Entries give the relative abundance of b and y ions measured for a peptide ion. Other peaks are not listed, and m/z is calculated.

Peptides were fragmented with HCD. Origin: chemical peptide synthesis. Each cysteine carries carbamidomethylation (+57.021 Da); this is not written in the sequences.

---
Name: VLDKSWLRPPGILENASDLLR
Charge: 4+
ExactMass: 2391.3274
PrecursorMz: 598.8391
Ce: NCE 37
mass_to_charge: [175.119,603.346,401.287,516.314,625.356,788.426,288.203,674.383,213.160,681.898,917.469,543.314,328.187,738.440]
ab: [100,85,75,61,45,37,36,35,24,21,17,17,12,9]
ion: ["y1","y5","y3","y4","b11++","y7","y2","y6","b2","b12++","y8","b5","b3","b13++"]

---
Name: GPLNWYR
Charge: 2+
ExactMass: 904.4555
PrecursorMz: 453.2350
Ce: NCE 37
mass_to_charge: [175.119,155.081,638.305,751.389,524.262,338.182,268.166]
ab: [100,97,80,52,30,23,9]
ion: ["y1","b2","y4","y5","y3","y2","b3"]

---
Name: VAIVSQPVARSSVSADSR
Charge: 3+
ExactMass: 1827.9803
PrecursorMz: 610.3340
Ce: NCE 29
mass_to_charge: [723.868,773.403,616.323,829.945,262.151,171.113,284.197,865.463,680.352,383.265,535.247,808.380,175.119,518.263,598.343,598.356,721.348,634.315,482.744,567.797]
ab: [100,81,46,44,31,21,21,21,14,3,2,2,2,1,1,1,1,1,1,1]
ion: ["y14++","y15++","y12++","y16++","y2","b2","b3","y17++","y13++","b4","y5","y8","y1","y10++","b12++","b6","y7","y6","y9++","y11++"]

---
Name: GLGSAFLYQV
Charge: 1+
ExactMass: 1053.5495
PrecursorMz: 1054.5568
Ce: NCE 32
mass_to_charge: [228.134,533.272,409.208,246.145,646.356,809.419,386.203]
ab: [100,76,55,50,41,40,37]
ion: ["b3","b6","y3","y2","b7","b8","b5"]